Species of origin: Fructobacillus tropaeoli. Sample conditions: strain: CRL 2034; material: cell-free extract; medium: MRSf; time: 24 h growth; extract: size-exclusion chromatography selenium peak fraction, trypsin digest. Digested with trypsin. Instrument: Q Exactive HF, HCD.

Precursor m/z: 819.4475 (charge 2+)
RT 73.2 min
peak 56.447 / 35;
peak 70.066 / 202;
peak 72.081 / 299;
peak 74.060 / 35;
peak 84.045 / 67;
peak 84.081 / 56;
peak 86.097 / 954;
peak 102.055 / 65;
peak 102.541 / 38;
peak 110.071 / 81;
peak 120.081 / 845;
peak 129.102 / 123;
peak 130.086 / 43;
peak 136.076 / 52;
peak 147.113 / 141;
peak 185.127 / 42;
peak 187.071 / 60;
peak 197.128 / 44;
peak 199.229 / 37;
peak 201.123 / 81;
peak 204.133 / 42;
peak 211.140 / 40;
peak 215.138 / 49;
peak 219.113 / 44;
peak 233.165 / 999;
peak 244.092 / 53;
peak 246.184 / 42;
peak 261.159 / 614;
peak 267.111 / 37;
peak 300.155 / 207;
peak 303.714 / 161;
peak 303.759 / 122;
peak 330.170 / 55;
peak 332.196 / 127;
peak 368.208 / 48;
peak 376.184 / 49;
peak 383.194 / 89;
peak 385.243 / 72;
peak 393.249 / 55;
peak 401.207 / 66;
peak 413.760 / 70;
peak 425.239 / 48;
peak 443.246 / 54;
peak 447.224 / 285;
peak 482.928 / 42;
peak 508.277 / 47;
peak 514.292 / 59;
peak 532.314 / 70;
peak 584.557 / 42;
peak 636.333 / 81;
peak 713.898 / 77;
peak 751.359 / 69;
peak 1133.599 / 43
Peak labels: [(147.113, "y1 +K"), (246.184, "y2 +V"), (393.249, "y3 +F"), (508.277, "y4 +D"), (636.333, "y5 +Q"), (751.359, "y6 +D"), (261.159, "b2 +FL"), (332.196, "b3 +A"), (447.224, "b4 +D"), (129.102, "y1-H2O"), (130.086, "y1-NH3"), (233.165, "a2"), (185.127, "int. LA"), (187.071, "int. AD"), (197.128, "int. IT-H2O"), (215.138, "int. IT"), (244.092, "int. DQ"), (300.155, "int. LAD"), (443.246, "int. DITL"), (72.081, "immonium V"), (74.060, "immonium T"), (84.045, "immonium Q-NH3"), (84.081, "immonium K-NH3"), (86.097, "immonium L/I"), (120.081, "immonium F")]
Proposed peptides:
#1 FLADITLLDQDFVK	0.90
Modifications: none; Chemical formula: C77H120N16O23; Theoretical neutral mass: 1636.8712 Da; Precursor error: +5.6 ppm; Bonds covered: 9 of 13; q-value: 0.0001; Species: Fructobacillus tropaeoli; Stretches of unproven order: F1-L2, I5-L8